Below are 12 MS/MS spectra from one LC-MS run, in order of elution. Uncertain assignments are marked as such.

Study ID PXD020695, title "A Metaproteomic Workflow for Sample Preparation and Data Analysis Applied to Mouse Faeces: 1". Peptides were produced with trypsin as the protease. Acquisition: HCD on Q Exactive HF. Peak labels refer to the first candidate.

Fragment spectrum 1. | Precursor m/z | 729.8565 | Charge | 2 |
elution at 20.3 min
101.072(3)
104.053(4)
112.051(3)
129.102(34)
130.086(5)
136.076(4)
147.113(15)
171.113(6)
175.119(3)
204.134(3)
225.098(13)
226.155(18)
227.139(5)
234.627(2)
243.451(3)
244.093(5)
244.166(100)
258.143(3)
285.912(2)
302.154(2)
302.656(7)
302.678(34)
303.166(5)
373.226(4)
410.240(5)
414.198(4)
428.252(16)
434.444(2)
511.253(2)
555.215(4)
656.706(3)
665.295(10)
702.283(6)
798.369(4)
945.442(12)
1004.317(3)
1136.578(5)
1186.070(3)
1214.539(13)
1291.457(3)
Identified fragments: 147.113 is y1; 244.166 is y2; 798.369 is y7; 945.442 is y8; 171.113 is b2; 414.198 is b4; 1214.539 is b11; 129.102 is y1-H2O; 130.086 is y1-NH3; 226.155 is y2-H2O; 227.139 is y2-NH3; 258.143 is a3; 225.098 is int(SH); 244.093 is int(DQ); 101.072 is immonium Q
Call: LGDQVFSHQSDPK selected as M+1
Probability: 99%
Competing matches: -
Calculated monoisotopic mass: 1456.6947 Da
Cleavages seen: 6 of 12
Observed mass: 1457.698 Da (M+1 peak)
Residues the ladder does not order: L1-G2, D3-Q4, S7-D11

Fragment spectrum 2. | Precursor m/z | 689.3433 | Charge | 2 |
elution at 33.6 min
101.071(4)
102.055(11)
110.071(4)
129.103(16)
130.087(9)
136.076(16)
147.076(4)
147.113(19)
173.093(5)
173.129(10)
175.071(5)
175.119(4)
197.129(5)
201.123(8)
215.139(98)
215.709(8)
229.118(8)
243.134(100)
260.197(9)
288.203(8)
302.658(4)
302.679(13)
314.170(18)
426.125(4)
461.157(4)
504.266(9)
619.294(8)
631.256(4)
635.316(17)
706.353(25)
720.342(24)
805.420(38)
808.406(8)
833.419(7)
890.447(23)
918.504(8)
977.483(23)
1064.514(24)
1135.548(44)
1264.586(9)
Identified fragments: none
Call: unknown
Observed mass: 1376.672 Da

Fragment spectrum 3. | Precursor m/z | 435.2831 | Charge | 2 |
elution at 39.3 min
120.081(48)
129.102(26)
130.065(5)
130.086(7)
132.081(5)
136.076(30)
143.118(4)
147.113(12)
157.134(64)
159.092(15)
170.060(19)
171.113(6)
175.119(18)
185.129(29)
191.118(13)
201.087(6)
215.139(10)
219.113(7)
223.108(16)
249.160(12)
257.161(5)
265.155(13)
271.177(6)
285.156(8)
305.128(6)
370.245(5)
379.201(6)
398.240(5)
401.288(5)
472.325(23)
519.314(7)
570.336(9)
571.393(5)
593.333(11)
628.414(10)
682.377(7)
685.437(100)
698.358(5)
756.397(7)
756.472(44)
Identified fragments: none
Call: unassigned
Observed mass: 868.552 Da

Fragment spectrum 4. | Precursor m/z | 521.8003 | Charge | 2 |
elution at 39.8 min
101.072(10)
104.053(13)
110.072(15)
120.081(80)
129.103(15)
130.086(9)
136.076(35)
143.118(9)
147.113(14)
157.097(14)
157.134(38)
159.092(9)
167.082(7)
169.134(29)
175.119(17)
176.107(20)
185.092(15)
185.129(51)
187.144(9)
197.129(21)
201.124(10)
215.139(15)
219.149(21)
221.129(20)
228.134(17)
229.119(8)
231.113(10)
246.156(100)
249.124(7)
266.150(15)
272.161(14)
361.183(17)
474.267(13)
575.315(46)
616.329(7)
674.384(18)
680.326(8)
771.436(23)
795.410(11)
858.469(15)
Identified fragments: 175.119 is y1; 246.156 is y2; 361.183 is y3; 474.267 is y4; 575.315 is y5; 674.384 is y6; 771.436 is y7; 858.469 is y8; 185.129 is b2; 272.161 is b3; 157.134 is a2; 157.097 is int(SP-CO); 167.082 is int(SP-H2O); 169.134 is int(PV-CO); 185.092 is int(SP); 187.144 is int(TL-CO); 197.129 is int(PV); 201.124 is int(VT); 215.139 is int(TL); 229.119 is int(LN(deam))
Call: LASPVTLN(deam)AR
Probability: 99%
Competing matches: -
Calculated monoisotopic mass: 1041.5819 Da
Cleavages seen: 8 of 9
Observed mass: 1041.586 Da
Residues the ladder does not order: L1-A2

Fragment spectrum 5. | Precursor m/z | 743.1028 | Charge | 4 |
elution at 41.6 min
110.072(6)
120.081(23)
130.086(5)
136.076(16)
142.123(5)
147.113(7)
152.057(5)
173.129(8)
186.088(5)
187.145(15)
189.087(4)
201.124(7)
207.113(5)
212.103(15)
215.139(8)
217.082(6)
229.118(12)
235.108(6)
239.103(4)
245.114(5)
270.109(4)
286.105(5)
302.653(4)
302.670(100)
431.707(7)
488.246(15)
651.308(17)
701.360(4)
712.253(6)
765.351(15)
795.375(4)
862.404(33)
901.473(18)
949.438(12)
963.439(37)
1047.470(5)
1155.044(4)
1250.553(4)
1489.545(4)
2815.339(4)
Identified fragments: 245.114 is y2; 488.246 is y4; 651.308 is y5; 765.351 is y6; 862.404 is y7; 431.707 is y7++; 949.438 is y8; 215.139 is b2; 795.375 is b15++; 187.145 is a2; 110.072 is immonium H; 136.076 is immonium Y
Call: ITNAGVMESHPHDVTITSESPNYSRPE selected as M+1
Probability: 90%
Competing matches: -
Calculated monoisotopic mass: 2967.3669 Da
Cleavages seen: 8 of 26
Observed mass: 2968.382 Da (M+1 peak)
Residues the ladder does not order: I1-T2, N3-T15, I16-E19, S24-R25, P26-E27

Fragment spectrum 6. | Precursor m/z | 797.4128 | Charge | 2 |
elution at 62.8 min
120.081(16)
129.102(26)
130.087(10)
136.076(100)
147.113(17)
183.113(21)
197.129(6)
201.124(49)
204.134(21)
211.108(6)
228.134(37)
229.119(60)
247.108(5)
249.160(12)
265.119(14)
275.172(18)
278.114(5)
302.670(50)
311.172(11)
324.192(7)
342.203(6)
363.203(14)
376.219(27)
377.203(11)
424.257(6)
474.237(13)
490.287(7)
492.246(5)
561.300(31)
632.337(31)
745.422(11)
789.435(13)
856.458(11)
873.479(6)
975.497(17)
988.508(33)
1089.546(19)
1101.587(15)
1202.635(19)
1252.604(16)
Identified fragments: 147.113 is y1; 204.134 is y2; 275.172 is y3; 376.219 is y4; 561.300 is y6; 632.337 is y7; 745.422 is y8; 873.479 is y9; 988.508 is y10; 1101.587 is y11; 1202.635 is y12; 228.134 is b3; 492.246 is b5; 129.102 is y1-H2O; 130.087 is y1-NH3; 856.458 is y9-NH3; 474.237 is b5-H2O; 201.124 is int(ID-CO); 229.119 is int(ID); 247.108 is int(YT-H2O); 265.119 is int(YT); 136.076 is immonium Y
Call: AGVYTIDQLAGQTAGK selected as M+1
Probability: 90%
Competing matches: -
Calculated monoisotopic mass: 1591.8206 Da
Cleavages seen: 12 of 15
Observed mass: 1592.811 Da (M+1 peak)
Residues the ladder does not order: A1-V3, G11-Q12

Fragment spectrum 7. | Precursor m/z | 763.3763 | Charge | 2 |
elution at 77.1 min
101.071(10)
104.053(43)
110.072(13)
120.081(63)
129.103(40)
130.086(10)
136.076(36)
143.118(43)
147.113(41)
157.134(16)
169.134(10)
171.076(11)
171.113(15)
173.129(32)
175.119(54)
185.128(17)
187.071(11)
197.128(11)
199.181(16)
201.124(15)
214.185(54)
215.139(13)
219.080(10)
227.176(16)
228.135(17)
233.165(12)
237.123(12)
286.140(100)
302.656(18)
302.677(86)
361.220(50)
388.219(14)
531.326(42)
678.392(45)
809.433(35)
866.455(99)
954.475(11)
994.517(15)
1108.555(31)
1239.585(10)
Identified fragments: 175.119 is y1; 361.220 is y3; 531.326 is y5; 678.392 is y6; 809.433 is y7; 866.455 is y8; 994.517 is y9; 1108.555 is y10; 171.113 is b2; 286.140 is b3; 143.118 is a2; 173.129 is int(IS-CO); 187.071 is int(AD); 201.124 is int(IS); 101.071 is immonium Q; 104.053 is immonium M; 120.081 is immonium F
Call: VADMNQGMFGISVR selected as M+1
Probability: 99%
Competing matches: -
Calculated monoisotopic mass: 1523.7225 Da
Cleavages seen: 10 of 13
Observed mass: 1524.738 Da (M+1 peak)
Residues the ladder does not order: V1-A2, G10-I11, S12-V13

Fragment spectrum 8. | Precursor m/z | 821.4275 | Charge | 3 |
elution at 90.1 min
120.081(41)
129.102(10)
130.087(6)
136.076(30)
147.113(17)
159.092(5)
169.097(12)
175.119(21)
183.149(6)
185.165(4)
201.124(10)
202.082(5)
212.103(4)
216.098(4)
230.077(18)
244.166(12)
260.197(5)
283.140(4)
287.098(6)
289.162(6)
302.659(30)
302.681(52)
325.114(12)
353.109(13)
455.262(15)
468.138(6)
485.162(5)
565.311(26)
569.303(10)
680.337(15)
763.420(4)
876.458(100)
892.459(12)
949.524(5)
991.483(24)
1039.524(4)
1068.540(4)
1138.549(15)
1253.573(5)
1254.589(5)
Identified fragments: 147.113 is y1; 244.166 is y2; 455.262 is y4; 569.303 is y5; 1068.540 is y10; 169.097 is b2; 892.459 is b8; 1039.524 is b9; 129.102 is y1-H2O; 130.087 is y1-NH3; 283.140 is int(PAN); 120.081 is immonium F; 136.076 is immonium Y
Call: APYLQYGVFVSPANSNAINPNPK selected as M+1
Probability: 90%
Competing matches: -
Calculated monoisotopic mass: 2460.2438 Da
Cleavages seen: 8 of 22
Observed mass: 2461.261 Da (M+1 peak)
Residues the ladder does not order: A1-P2, Y3-V8, V10-A13, N14-I18, P20-N21

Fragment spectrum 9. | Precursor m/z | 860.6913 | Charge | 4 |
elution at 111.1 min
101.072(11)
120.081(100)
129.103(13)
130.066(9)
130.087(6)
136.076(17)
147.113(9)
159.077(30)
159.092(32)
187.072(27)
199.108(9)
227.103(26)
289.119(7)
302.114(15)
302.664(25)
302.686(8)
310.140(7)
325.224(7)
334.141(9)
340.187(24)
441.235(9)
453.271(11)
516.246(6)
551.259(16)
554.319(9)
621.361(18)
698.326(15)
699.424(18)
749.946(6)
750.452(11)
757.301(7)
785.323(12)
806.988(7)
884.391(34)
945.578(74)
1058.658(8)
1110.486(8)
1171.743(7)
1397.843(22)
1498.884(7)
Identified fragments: 147.113 is y1; 621.361 is y5; 945.578 is y8; 1058.658 is y9; 1171.743 is y10; 1397.843 is y12; 699.424 is y12++; 1498.884 is y13; 749.946 is y13++; 187.072 is b2; 334.141 is b3; 785.323 is b7; 884.391 is b8; 1110.486 is b10; 129.103 is y1-H2O; 130.087 is y1-NH3; 159.077 is a2; 199.108 is int(TP); 227.103 is int(PE); 302.114 is int(DW); 325.224 is int(PVK); 340.187 is int(PEL); 441.235 is int(LTPE); 453.271 is int(PELI); 516.246 is int(DWLT); 101.072 is immonium Q; 120.081 is immonium F; 136.076 is immonium Y; 159.092 is immonium W; 750.452 is y13++ 13C
Call: DAFGEQHVPETQGEDWLTPELIPVKPIYTK selected as M+2
Probability: 90%
Competing matches: -
Calculated monoisotopic mass: 3436.7191 Da
Cleavages seen: 12 of 29
Observed mass: 3438.736 Da (M+2 peak)
Residues the ladder does not order: D1-A2, G4-H7, P9-E10, T11-L17, P19-E20, P23-K25, P26-T29

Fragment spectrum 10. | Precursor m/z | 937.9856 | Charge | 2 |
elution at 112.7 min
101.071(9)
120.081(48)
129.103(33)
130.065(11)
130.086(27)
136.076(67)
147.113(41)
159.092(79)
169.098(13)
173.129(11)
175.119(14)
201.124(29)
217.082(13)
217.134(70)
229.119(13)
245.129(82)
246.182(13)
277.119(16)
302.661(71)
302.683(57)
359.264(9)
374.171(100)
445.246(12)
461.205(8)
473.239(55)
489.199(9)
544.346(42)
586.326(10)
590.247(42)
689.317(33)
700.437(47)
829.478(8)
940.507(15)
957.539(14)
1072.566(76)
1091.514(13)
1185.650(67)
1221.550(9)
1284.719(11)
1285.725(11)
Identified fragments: 147.113 is y1; 246.182 is y2; 359.264 is y3; 544.346 is y5; 700.437 is y7; 829.478 is y8; 957.539 is y9; 1072.566 is y10; 1185.650 is y11; 1284.719 is y12; 217.082 is b2; 461.205 is b4; 590.247 is b5; 689.317 is b6; 129.103 is y1-H2O; 130.086 is y1-NH3; 940.507 is y9-NH3; 374.171 is int(PFE); 473.239 is int(PFEV); 489.199 is int(DPFE); 586.326 is int(PFEVL); 101.071 is immonium Q; 120.081 is immonium F; 1285.725 is y12 13C
Call: TDPFEVLDQEGVGQLVK selected as M+1
Probability: 99%
Competing matches: -
Calculated monoisotopic mass: 1872.9469 Da
Cleavages seen: 12 of 16
Observed mass: 1873.957 Da (M+1 peak)
Residues the ladder does not order: T1-D2, P3-F4, G11-V12, G13-Q14

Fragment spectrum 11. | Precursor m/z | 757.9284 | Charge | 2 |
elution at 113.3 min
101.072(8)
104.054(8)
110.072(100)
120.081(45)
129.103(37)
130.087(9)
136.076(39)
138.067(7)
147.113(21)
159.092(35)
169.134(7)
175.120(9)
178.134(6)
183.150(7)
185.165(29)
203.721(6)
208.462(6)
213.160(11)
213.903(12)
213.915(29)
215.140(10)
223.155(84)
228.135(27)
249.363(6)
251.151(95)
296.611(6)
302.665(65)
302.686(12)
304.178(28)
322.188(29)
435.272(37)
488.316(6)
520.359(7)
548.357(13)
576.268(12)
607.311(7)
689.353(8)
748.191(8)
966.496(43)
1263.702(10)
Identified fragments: 147.113 is y1; 607.311 is y5; 966.496 is y8; 1263.702 is y11; 251.151 is b2; 322.188 is b3; 435.272 is b4; 548.357 is b5; 129.103 is y1-H2O; 130.087 is y1-NH3; 689.353 is y6-NH3; 304.178 is b3-H2O; 223.155 is a2; 520.359 is a5; 576.268 is int(PYVTD); 104.054 is immonium M; 110.072 is immonium H; 136.076 is immonium Y
Call: HLALLPYVTDLMK selected as M+1
Probability: 99%
Competing matches: -
Calculated monoisotopic mass: 1512.8374 Da
Cleavages seen: 6 of 12
Observed mass: 1513.842 Da (M+1 peak)
Residues the ladder does not order: H1-L2, P6-V8, T9-M12

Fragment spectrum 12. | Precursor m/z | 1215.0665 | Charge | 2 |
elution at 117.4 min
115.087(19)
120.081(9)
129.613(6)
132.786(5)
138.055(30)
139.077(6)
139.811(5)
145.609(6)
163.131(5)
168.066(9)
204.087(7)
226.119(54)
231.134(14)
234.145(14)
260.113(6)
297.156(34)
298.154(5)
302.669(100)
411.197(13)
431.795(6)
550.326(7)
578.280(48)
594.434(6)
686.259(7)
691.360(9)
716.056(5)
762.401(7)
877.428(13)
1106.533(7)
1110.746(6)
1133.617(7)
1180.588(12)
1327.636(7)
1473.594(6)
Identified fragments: 234.145 is y2; 578.280 is y5; 691.360 is y6; 762.401 is y7; 877.428 is y8; 1180.588 is y11; 1106.533 is y10-NH3; 298.154 is b3-H2O; 297.156 is int(APQ); 411.197 is int(PQAN); 120.081 is immonium F
Call: FAPQANWGNDFGFVDAISQESK selected as M+1
Probability: 70%
Competing matches: FAPQAN(deam)WGNDFGFVDAISQESK - 10%; FAPQANWGN(deam)DFGFVDAISQESK - 5%
Either deamidation, or the instrument picked a heavier isotope.
Observed mass: 2428.118 Da (M+1 peak)